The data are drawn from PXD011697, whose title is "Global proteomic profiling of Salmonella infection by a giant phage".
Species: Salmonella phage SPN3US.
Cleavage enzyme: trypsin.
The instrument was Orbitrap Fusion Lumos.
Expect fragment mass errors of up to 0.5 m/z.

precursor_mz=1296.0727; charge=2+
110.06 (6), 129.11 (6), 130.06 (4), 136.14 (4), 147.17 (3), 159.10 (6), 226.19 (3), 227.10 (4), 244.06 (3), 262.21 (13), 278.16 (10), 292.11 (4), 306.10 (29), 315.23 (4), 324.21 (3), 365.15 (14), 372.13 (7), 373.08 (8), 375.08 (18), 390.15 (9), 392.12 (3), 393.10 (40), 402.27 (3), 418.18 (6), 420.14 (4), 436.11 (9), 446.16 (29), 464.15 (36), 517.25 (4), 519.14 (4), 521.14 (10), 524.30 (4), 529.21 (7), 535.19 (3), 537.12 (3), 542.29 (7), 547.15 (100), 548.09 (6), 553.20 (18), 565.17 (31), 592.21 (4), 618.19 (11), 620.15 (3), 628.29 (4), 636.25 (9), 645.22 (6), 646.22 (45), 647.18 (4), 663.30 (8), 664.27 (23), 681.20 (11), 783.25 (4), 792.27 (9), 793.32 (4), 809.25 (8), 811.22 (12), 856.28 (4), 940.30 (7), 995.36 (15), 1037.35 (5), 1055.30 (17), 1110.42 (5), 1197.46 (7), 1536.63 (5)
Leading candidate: (pyro)-QGHSATVFEDPELSDWQQYQDK
How sure: almost certain, 99%
Mods: cyclisation to pyroglutamate on the N-terminus | Chemical formula: C114H159N29O41 | Theoretical neutral mass: 2590.1248 Da | Precursor error: +2.3 ppm | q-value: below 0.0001 | Order taken from the database: Q1-H3, P11-L13
Marked peaks: 547.15 -> b6-H2O | 646.22 -> b7-H2O | 393.10 -> b4 | 464.15 -> b5 | 565.17 -> b6 | 446.16 -> b5-H2O | 306.10 -> b3 | 664.27 -> b7 | 553.20 -> y4 | 375.08 -> b4-H2O | 1055.30 -> b10 | 995.36 -> y7 | 365.15 -> a4 | 262.21 -> y2 | 811.22 -> b8 | 681.20 -> y5 | 278.16 -> a3 | 390.15 -> y3 | 792.27 -> y6-NH3 | 636.25 -> a7 | 436.11 -> a5 | 373.08 -> y3-NH3 | 663.30 -> y5-H2O | 809.25 -> y6 | 372.13 -> y3-H2O | 940.30 -> b9 | 1197.46 -> y9 | 110.06 -> Imm-H | 159.10 -> Imm-W | 129.11 -> y1-H2O | 1110.42 -> y8 | 1037.35 -> b10-H2O | 1536.63 -> y12 | 783.25 -> a8 | 136.14 -> Imm-Y | 244.06 -> y2-H2O | 535.19 -> y4-H2O | 537.12 -> a6 | 147.17 -> y1